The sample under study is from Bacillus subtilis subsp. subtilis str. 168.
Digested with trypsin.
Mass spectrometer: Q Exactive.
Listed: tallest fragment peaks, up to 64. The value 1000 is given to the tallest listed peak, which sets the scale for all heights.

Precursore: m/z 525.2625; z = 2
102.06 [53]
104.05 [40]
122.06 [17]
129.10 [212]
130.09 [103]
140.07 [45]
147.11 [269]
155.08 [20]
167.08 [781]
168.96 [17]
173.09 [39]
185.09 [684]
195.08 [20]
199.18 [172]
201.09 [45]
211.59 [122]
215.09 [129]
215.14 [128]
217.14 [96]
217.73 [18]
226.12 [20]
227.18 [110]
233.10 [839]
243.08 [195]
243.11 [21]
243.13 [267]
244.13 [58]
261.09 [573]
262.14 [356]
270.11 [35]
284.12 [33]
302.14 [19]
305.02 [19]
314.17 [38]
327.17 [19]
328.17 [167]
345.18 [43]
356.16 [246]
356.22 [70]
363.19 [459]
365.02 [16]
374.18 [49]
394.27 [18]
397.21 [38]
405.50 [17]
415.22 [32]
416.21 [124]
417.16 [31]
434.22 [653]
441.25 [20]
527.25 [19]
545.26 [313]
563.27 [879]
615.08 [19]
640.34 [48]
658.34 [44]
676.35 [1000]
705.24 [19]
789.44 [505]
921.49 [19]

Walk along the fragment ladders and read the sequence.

For precursor m/z 525.2625 and charge 2+: neutral mass 1048.510 Da.

We read the y series from the C-terminus, starting from water plus a proton (19.018):
y1 147.11: +128.09 = K
y2 262.14: +115.03 = D
y3 363.19: +101.05 = T
y4 434.22: +71.03 = A
y5 563.27: +129.05 = E
y6 676.35: +113.08 = L/I
y7 789.44: +113.09 = L/I
MH+ - last y ion: 260.08 = possibly E + M (order not shown)

With a proton (1.007) as the starting point, the b ladder from the N-terminus reads:
b2 261.09: +260.08 = possibly E + M (order not shown)
b3 374.18: +113.09 = L/I

What the steps support is {260.08}LLEATDK; they leave the rest open. Leu and Ile weigh the same, so both are written L.

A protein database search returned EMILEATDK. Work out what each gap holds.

260.08 = EM (calculated 260.083)
Calculated mass 1048.511 Da; observed 1048.510 Da.

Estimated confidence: secure, 99%
Peak labels: 102.06 -> a(1)+; 104.05 -> immonium M; 129.10 -> y(1)-H2O+; 130.09 -> y(1)-NH3+; 147.11 -> y(1)+; 155.08 -> AT-H2O internal; 173.09 -> AT internal; 199.18 -> IL-CO internal; 201.09 -> EA internal; 215.14 -> LE-CO internal; 227.18 -> IL internal; 233.10 -> a(2)+; 243.08 -> b(2)-H2O+; 243.13 -> LE internal; 244.13 -> y(2)-H2O+; 261.09 -> b(2)+; 262.14 -> y(2)+; 284.12 -> EAT-H2O internal; 302.14 -> EAT internal; 314.17 -> LEA internal; 345.18 -> y(3)-H2O+; 356.16 -> b(3)-H2O+; 356.22 -> ILE internal; 363.19 -> y(3)+; 374.18 -> b(3)+; 415.22 -> LEAT internal; 416.21 -> y(4)-H2O+; 417.16 -> EATD internal; 434.22 -> y(4)+; 545.26 -> y(5)-H2O+; 563.27 -> y(5)+; 658.34 -> y(6)-H2O+; 676.35 -> y(6)+; 789.44 -> y(7)+